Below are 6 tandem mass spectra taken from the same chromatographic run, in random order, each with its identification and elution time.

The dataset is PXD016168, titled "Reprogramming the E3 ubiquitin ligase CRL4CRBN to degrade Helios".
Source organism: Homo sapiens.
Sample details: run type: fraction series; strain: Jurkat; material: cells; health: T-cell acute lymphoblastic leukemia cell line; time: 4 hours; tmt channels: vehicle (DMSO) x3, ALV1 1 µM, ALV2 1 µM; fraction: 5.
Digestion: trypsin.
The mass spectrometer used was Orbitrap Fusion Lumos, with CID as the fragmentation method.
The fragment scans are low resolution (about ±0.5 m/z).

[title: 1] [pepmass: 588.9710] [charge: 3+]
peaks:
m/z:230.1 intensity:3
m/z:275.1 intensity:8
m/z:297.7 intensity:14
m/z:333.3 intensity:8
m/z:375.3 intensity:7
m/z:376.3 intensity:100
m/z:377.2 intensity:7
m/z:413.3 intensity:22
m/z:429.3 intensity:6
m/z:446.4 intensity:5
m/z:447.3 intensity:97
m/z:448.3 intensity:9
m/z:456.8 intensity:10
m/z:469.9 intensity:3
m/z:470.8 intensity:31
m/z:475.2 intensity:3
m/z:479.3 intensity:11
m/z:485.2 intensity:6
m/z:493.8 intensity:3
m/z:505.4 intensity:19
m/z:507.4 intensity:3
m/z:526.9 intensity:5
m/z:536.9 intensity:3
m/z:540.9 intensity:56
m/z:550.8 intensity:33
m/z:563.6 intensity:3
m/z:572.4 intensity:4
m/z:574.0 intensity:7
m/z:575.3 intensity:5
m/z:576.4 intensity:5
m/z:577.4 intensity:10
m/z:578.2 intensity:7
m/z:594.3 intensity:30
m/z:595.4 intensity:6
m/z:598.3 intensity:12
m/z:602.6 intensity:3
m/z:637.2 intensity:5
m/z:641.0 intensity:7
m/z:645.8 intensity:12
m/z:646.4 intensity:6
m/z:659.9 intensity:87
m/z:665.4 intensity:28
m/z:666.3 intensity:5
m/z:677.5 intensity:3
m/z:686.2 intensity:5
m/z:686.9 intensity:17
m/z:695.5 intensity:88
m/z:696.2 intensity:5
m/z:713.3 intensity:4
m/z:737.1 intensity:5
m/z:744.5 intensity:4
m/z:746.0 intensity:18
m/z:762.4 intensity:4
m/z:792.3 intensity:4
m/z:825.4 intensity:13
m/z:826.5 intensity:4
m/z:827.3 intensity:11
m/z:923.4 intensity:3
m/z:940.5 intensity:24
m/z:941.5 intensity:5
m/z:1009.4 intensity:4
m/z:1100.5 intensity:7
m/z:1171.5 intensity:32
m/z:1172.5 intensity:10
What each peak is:
mz,ion
376.3,y1
447.3,y2
594.3,y3
297.7,y3(2+)
665.4,y4
333.3,y4(2+)
825.4,y5
413.3,y5(2+)
469.9,y6(2+)
526.9,y7(2+)
641.0,y9(2+)
746.0,y11(2+)
275.1,b2
485.2,b4
598.3,b5
713.3,b6
827.3,b7
940.5,b8
470.8,b8(2+)
1100.5,b9
550.8,b9(2+)
1171.5,b10
659.9,b11(2+)
695.5,b12(2+)
429.3,y2-H2O
575.3,y8-H2O(2+)
923.4,b8-NH3
577.4,y3-NH3 or b10-H2O(2+)
377.2,y1+i
448.3,y2+i
595.4,y3+i
666.3,y4+i
826.5,y5+i
941.5,b8+i
1172.5,b10+i
Call: NC[Carbamidomethyl]PLIDNIC[Carbamidomethyl]AFAK[TMT6plex]
Confidence in the match: 99%
Eluted at 153.6 min

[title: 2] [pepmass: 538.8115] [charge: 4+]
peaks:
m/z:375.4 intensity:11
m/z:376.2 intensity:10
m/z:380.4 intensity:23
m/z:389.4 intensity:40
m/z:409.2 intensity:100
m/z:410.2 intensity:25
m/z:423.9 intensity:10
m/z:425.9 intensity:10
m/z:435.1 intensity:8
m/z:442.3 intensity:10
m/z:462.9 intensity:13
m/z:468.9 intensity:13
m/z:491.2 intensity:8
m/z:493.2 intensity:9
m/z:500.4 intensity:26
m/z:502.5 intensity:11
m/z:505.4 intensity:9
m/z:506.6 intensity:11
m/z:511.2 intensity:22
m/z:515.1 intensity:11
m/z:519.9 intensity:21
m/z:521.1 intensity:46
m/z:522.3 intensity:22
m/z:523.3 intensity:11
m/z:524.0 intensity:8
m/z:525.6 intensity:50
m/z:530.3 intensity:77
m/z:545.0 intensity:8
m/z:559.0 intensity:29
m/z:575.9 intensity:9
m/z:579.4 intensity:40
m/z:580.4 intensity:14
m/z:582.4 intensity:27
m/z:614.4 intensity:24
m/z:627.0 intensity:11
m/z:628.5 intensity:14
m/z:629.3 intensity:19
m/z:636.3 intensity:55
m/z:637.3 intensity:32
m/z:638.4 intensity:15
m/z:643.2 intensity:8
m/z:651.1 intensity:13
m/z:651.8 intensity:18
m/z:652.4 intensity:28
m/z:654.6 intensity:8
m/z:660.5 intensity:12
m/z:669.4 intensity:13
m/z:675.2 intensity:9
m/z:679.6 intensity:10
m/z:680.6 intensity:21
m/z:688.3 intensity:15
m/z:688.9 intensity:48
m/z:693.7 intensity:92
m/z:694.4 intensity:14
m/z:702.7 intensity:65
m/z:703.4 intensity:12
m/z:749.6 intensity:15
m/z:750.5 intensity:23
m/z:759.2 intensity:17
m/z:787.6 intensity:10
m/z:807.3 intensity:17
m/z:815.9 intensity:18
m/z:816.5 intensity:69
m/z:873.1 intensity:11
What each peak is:
mz,ion
409.2,y3
636.3,y5
787.6,y13(2+)
525.6,y13(3+)
442.3,b2
579.4,b3
389.4,b5(2+)
502.5,b7(2+)
559.0,b8(2+)
702.7,b10(2+)
759.2,b11(2+)
410.2,y3+i
580.4,b3+i
Call: [TMT6plex]-VLHPTPELWTLNLPHR
Confidence in the match: 99%
Eluted at 138.3 min

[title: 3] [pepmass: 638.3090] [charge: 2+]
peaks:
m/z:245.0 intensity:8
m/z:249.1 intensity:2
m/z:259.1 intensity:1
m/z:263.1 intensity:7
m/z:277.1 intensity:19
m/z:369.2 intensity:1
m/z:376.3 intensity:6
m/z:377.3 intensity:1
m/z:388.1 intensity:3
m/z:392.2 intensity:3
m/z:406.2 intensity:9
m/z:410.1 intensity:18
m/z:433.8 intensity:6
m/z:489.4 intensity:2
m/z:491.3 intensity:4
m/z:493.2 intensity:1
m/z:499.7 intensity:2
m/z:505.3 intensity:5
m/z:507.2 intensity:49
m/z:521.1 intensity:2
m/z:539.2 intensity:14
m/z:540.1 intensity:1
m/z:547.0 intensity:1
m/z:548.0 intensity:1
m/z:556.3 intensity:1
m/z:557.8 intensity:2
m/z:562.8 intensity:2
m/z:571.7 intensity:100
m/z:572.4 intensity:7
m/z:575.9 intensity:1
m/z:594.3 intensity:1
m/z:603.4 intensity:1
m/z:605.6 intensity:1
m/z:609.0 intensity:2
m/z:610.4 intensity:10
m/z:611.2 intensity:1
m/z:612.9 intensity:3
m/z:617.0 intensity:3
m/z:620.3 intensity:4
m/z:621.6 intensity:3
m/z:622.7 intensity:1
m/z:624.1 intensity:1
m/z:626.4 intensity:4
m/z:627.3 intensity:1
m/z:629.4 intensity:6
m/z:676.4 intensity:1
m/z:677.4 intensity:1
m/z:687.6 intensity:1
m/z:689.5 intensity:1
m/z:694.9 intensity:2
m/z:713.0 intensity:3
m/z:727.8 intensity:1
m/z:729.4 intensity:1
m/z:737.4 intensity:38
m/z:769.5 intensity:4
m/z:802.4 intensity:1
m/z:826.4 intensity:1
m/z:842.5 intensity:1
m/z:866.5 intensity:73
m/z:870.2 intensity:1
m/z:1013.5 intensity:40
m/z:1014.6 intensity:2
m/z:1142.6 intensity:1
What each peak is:
mz,ion
263.1,y2
410.1,y3
539.2,y4
491.3,b3
737.4,b5
866.5,b6
1013.5,b7
245.0,y2-H2O
392.2,y3-H2O
406.2,a2
610.4,a4
629.4,precursor-H2O(2+)
540.1,y4+i
1014.6,b7+i
Call: [TMT6plex]-GFGFVEFED
Confidence in the match: 99%
Eluted at 185.4 min

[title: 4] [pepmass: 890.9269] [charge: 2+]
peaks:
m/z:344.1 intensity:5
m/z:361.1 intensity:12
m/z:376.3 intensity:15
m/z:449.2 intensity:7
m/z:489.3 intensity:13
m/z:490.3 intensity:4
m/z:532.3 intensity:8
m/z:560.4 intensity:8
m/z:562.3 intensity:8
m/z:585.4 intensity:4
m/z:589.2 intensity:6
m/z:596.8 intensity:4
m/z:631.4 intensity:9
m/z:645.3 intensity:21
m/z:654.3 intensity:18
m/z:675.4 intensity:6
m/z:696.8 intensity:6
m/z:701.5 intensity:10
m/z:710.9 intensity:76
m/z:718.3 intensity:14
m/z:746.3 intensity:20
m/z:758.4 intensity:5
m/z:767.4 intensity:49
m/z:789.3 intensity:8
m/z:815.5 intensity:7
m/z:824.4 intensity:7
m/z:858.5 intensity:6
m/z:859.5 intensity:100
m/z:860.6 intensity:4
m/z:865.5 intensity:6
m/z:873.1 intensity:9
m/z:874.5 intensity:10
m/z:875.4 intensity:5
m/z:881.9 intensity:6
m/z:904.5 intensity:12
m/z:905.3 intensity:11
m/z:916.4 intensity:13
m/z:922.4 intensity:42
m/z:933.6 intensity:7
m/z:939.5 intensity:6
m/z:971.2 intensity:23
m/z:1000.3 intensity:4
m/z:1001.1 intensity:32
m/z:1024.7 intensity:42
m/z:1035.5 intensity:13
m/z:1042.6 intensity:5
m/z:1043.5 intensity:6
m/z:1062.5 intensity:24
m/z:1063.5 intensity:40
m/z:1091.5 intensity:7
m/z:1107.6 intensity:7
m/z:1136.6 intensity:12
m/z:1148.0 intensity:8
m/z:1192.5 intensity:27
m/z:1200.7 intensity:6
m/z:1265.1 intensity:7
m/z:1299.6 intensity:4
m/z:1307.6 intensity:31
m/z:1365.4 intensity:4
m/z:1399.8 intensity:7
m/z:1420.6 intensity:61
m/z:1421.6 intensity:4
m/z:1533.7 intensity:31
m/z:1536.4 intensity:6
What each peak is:
mz,ion
361.1,y3
589.2,y5
718.3,y6
865.5,y7
922.4,y8
1035.5,y9
1136.6,y10
645.3,b4
746.3,b5
859.5,b6
916.4,b7
1063.5,b8
1192.5,b9
1307.6,b10
1420.6,b11
1533.7,b12
344.1,y3-NH3
904.5,y8-H2O
881.9,precursor-H2O(2+)
860.6,b6+i
1421.6,b11+i
Call: [TMT6plex]-GNDETIGFEDILND
Confidence in the match: 99%
Eluted at 173.2 min

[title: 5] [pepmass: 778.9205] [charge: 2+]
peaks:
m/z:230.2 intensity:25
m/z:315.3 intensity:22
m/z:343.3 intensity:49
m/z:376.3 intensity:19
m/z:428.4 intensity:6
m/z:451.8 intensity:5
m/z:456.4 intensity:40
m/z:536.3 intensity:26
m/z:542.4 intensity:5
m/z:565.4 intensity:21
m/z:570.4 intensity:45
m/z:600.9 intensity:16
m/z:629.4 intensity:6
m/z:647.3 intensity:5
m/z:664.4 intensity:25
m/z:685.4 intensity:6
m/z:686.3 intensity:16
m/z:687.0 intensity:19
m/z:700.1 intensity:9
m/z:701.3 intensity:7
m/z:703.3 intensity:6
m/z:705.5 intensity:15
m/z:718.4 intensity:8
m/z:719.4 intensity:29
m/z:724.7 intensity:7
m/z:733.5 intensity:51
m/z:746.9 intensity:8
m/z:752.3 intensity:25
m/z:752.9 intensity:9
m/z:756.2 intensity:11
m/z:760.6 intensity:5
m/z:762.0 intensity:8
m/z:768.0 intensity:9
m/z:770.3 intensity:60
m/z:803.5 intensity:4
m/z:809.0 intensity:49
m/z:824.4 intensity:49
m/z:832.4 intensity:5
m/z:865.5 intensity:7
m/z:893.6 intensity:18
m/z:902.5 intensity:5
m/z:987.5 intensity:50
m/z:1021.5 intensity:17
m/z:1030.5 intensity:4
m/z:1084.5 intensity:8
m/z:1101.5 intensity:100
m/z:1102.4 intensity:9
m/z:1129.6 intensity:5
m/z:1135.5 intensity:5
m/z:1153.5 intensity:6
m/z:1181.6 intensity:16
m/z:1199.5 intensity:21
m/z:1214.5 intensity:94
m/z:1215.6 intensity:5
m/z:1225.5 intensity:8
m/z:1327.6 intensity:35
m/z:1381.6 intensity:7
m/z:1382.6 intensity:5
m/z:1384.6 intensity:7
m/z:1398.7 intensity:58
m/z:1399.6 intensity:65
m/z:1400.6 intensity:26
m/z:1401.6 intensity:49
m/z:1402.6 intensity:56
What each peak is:
mz,ion
376.3,y1
536.3,y2
664.4,y3
824.4,y4
987.5,y5
1101.5,y6
1214.5,y7
343.3,b1
456.4,b2
570.4,b3
733.5,b4
893.6,b5
1021.5,b6
1181.6,b7
647.3,y3-NH3
1084.5,y6-NH3
315.3,a1
428.4,a2
542.4,a3
705.5,a4
865.5,a5
1153.5,a7
770.3,precursor-H2O(2+)
1102.4,y6+i
1215.6,y7+i
Call: [TMT6plex]-LLNYC[Carbamidomethyl]QC[Carbamidomethyl]K[TMT6plex]
Confidence in the match: 99%
Eluted at 72.3 min

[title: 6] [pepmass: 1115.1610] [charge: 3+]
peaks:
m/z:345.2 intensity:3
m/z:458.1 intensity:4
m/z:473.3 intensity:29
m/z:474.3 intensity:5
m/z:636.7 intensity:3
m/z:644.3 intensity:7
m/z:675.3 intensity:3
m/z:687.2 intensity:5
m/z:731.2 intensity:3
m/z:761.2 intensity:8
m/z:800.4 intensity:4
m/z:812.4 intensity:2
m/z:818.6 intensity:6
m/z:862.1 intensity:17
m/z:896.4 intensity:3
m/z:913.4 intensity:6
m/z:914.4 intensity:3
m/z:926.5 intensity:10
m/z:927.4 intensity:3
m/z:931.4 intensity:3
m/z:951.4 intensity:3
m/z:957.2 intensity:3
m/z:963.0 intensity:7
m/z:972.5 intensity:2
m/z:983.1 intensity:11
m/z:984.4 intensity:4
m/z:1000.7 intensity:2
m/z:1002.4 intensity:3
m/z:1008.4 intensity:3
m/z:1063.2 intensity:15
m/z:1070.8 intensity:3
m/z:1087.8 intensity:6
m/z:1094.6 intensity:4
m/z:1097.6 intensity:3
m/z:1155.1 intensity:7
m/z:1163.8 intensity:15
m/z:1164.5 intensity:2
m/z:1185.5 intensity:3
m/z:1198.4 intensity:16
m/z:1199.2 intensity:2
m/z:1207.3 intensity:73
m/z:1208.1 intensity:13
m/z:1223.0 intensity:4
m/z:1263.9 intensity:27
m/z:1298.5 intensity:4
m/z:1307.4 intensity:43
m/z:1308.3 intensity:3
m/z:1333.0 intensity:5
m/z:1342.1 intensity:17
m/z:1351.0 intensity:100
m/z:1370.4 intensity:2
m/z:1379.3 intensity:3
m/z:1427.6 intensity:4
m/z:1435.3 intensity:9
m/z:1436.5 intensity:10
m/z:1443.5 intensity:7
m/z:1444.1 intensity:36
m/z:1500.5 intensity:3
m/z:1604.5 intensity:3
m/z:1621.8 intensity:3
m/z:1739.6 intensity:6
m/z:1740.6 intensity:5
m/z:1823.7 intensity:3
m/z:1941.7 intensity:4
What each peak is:
mz,ion
473.3,y2
675.3,y4
812.4,y5
972.5,y6
1185.5,y9
761.2,y12(2+)
862.1,y14(2+)
926.5,y15(2+)
983.1,y16(2+)
1063.2,y17(2+)
1163.8,y19(2+)
1207.3,y20(2+)
1263.9,y21(2+)
1307.4,y22(2+)
1351.0,y23(2+)
1444.1,y24(2+)
963.0,y24(3+)
1500.5,y25(2+)
345.2,b3
458.1,b4
644.3,b5
731.2,b6
931.4,b8
1621.8,b14
1823.7,b16
1436.5,b26(2+)
1097.6,y18-H2O(2+)
800.4,b7-H2O
913.4,b8-H2O
1198.4,y20-H2O(2+) or y20-NH3(2+)
1342.1,y23-NH3(2+) or y23-H2O(2+)
474.3,y2+i
Call: NDDLWSSLSNSC[Carbamidomethyl]LESDFTSGGVC[Carbamidomethyl]HSDPK[TMT6plex]
Confidence in the match: 99%
Eluted at 157.3 min